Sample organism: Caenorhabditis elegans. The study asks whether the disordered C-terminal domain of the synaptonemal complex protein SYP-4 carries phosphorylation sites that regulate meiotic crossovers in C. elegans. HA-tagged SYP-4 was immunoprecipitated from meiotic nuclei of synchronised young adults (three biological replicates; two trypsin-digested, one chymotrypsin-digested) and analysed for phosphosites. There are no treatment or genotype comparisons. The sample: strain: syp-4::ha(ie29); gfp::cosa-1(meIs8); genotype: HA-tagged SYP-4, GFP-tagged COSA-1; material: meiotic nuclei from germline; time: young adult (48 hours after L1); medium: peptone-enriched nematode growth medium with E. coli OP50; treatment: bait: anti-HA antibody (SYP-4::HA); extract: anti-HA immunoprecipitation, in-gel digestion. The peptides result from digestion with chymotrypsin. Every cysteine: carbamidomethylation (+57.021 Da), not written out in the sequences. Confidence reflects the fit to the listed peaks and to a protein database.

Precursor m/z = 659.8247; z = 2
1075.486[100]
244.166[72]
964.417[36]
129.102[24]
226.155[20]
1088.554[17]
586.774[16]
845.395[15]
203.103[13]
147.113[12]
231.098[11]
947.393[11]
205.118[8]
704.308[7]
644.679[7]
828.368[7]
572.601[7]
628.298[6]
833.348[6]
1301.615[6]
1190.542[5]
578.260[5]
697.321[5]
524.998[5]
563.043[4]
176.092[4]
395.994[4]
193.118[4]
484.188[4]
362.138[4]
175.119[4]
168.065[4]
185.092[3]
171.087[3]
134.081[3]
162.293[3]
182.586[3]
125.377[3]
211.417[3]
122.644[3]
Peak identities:
147.113 y1
244.166 y2
1088.554 y9
231.098 b2
362.138 b3
704.308 b6
833.348 b7
947.393 b8
1075.486 b9
586.774 b10(2+)
129.102 y1-H2O
226.155 y2-H2O
578.260 b10-NH3(2+)
203.103 a2
Best candidate: TEMARDENKPK
ID confidence: 0.99
Not ruled out: none close
Modified residues: none | Calculated mass: 1317.6347 Da | Protein: Large ribosomal subunit protein mL50 (mrpl-50, Q22623) | Protein positions: 177-187 | Order not fixed by the main ion series: T1-E2, A4-D6